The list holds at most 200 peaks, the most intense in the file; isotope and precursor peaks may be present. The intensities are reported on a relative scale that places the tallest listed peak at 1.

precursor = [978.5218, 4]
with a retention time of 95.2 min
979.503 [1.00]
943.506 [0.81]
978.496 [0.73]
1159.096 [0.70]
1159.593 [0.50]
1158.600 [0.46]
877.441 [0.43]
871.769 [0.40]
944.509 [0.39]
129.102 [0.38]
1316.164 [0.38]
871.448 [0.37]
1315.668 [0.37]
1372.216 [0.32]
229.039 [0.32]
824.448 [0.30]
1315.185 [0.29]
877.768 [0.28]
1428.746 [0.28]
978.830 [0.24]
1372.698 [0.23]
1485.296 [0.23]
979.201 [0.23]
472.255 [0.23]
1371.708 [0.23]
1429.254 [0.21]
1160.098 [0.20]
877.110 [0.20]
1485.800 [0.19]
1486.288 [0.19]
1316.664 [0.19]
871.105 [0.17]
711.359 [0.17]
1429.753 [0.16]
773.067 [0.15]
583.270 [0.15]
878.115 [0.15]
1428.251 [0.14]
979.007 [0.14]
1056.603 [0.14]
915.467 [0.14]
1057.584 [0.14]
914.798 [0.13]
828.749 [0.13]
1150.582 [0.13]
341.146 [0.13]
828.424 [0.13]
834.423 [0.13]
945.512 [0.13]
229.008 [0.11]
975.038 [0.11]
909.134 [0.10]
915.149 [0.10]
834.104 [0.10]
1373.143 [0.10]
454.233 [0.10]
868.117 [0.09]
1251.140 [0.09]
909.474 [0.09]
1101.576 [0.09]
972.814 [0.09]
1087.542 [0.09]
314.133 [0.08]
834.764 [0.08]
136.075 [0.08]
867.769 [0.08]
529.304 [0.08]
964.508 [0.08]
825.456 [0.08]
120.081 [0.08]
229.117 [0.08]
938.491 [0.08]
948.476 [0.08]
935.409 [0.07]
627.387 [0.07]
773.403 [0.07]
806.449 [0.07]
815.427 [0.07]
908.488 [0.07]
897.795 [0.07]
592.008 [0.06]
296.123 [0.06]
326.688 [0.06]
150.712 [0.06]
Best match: KQVATVKADLESESFRPNLSDPSELLLPDQIEKLT (60%); or another sequence or form (40%)
Precursor neutral mass: 3910.058 Da
Annotated peaks: y(8) at 943.506; b(21)²⁺ 13C at 1159.096; b(21)²⁺ 13C2 at 1159.593; b(21)²⁺ at 1158.600; b(24)³⁺ 13C at 877.441; y(8) 13C at 944.509; b(25)²⁺ 13C at 1372.216; b(24)²⁺ at 1315.185; b(24)³⁺ 13C2 at 877.768; b(26)²⁺ 13C at 1428.746; y(8)²⁺ at 472.255; b(25)²⁺ at 1371.708; b(26)²⁺ 13C2 at 1429.254; b(21)²⁺ 13C3 at 1160.098; b(24)³⁺ at 877.110; b(26)²⁺ 13C3 at 1429.753; b(26)²⁺ at 1428.251; y(9) at 1056.603; b(19)²⁺ at 1057.584; b(25)³⁺ at 914.798; internal PDQ at 341.146; y(8) 13C2 at 945.512; b(23)³⁺ at 834.104; internal LPDQ at 454.233; b(2)-H2O²⁺ at 120.081; b(6) at 627.387

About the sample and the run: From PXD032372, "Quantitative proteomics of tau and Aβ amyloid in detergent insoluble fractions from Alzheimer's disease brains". Sample origin: Homo sapiens. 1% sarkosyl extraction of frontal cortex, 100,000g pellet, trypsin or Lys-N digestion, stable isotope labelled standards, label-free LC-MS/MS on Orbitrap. Experimental condition: material: frontal cortex; clinical group: Alzheimer's disease. The digestion used Lys-N. How were the spectra acquired? On Orbitrap Eclipse, using HCD.